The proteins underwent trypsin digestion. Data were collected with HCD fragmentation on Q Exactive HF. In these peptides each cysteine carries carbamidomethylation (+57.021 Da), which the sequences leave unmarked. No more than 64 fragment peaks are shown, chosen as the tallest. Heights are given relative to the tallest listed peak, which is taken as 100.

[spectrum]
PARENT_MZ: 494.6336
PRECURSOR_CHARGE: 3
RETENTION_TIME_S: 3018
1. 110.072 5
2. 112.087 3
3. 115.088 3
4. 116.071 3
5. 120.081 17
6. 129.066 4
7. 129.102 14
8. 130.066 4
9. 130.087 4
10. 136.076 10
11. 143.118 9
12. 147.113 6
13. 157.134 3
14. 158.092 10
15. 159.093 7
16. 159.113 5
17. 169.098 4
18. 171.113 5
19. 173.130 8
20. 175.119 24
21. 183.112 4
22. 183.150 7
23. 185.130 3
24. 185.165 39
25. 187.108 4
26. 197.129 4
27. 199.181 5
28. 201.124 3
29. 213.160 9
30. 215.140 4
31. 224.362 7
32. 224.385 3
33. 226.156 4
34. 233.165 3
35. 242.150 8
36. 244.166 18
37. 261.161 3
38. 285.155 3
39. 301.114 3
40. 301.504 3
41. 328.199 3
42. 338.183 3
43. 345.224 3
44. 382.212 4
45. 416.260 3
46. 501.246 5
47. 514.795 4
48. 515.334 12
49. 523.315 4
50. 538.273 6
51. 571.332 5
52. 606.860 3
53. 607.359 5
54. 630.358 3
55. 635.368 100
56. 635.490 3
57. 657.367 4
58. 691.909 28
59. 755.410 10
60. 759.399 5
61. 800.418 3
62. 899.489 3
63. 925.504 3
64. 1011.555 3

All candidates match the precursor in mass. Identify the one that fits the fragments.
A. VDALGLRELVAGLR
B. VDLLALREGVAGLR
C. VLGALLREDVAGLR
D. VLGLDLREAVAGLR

Option C. The number of matched b and y ions is 5 for A, 5 for B, 12 for C and 8 for D.

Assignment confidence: 99%
Labelled peaks:
imm. R-NH3	112.087
internal GA	129.066
internal LG-CO	143.118
internal AL-CO	157.134
y1-NH3	158.092
internal LG	171.113
y1	175.119
internal AL	185.130
a2	185.165
b2	213.160
internal LGA	242.150
y3-NH3	328.199
y3	345.224
y4	416.260
y9++	514.795
y5	515.334
y10++	571.332
y11++	606.860
y11++ isotope	607.359
y6	630.358
y12++	635.368
y13++	691.909
y7	759.399
y9-NH3	1011.555